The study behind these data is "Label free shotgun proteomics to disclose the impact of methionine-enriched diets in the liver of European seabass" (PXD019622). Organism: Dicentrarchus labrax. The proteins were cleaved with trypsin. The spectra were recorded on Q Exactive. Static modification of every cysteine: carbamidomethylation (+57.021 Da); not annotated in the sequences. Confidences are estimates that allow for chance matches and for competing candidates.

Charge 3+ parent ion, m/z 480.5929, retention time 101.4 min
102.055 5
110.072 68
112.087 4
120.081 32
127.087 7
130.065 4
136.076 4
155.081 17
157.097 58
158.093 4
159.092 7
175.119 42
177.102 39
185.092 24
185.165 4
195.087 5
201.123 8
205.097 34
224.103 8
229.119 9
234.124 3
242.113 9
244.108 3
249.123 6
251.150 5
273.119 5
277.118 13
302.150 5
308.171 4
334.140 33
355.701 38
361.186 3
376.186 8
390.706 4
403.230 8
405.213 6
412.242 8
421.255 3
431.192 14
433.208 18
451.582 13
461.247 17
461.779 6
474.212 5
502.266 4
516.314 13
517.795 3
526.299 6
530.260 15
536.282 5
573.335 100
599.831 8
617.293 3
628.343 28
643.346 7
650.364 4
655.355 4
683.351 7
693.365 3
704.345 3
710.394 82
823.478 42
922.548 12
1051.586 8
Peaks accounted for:
y1 175.119
y3 403.230
y4 516.314
y5 573.335
y6 710.394
y6 2+ 355.701
y7 823.478
y7 2+ 412.242
y8 922.548
y8 2+ 461.779
y9 1051.586
y9 2+ 526.299
y10 2+ 599.831
y11 2+ 628.343
y12 3+ 451.582
b2 185.092
b3 242.113
b6 617.293
y1-NH3 158.093
y2-NH3 273.119
y6-NH3 693.365
b3-H2O 224.103
a2 157.097
int PG-CO 127.087
int PG 155.081
int GF-CO 177.102
int HG 195.087
int EV-CO 201.123
int GF 205.097
int EV 229.119
int FE-CO 249.123
int IH 251.150
int FE 277.118
int PGF 302.150
int IHG 308.171
int GFE 334.140
int FEV 376.186
int IHGL 421.255
int PGFE 431.192
int GFEV 433.208
int PGFEV 530.260
int PGFEVI 643.346
imm E 102.055
imm H 110.072
imm R-NH3 112.087
imm F 120.081
Assignment: SPGFEVIHGLLDR - 0.99
Theoretical neutral mass: 1438.7569 Da
Precursor mass error: +0.0 ppm
Share of listed intensity explained: 91%
Bonds covered: 11 of 12
Observed mass: 1438.757 Da
Order not fixed by the main ion series: L11-D12